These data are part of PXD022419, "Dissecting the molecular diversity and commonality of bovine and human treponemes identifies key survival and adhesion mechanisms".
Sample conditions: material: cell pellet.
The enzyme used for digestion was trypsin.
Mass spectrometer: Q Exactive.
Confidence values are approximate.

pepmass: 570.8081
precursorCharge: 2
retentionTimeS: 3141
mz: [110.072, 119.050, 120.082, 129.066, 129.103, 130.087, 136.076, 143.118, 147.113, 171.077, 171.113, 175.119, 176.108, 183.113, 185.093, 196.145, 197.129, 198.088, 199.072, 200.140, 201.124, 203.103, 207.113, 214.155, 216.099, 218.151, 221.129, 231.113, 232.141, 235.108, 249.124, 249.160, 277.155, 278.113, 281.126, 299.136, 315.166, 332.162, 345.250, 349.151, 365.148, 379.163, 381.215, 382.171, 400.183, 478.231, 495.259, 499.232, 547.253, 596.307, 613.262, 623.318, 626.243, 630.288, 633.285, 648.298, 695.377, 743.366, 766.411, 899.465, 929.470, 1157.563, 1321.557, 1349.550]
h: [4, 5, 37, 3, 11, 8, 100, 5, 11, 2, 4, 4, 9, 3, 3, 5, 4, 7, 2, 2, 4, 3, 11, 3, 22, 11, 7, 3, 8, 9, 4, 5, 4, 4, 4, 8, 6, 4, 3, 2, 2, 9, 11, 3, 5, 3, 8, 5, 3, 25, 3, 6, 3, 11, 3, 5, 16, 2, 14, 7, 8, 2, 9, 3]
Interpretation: QLYLYIDGR [almost certain]
Chemical formula: C53H81N13O15
Theoretical neutral mass: 1139.5975 Da
Mass error: +3.6 ppm
Bond coverage: 4 of 8
Source protein: GerMN domain-containing protein (FUT82_12800, A0A0B7H1V5)
Residues: 137-145
Measured neutral mass: 1139.602 Da
Matched peaks:
136.08  Y immonium
175.12  y1
214.16  a2
232.14  y2
623.32  y5
899.47  y7
Another precursor seems to contribute: FTTNTTIYAVTNYAK [z=3] - y1 147.11, y2 218.15, b2 249.12, y3 381.22, y4 495.26, y5 596.31, y6 695.38, y7 766.41, y8 929.47